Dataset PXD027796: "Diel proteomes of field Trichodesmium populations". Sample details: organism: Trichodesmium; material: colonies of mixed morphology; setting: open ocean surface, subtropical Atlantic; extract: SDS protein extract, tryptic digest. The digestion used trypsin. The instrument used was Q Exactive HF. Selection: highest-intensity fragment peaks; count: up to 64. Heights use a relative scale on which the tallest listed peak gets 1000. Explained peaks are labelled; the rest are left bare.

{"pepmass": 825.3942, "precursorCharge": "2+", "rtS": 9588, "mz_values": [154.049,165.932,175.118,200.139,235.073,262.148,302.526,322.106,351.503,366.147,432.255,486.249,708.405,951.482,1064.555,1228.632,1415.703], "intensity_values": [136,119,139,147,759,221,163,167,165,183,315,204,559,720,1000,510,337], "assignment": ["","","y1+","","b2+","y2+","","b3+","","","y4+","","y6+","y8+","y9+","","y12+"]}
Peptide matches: {"SM[Oxidation]STYIQDYLGLSR": 0.99}
Chemical formula: C71H112N18O25S; Mass error: -1.7 ppm; Cleavages seen: 8 of 13; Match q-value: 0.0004; Precursor neutral mass: 1648.774 Da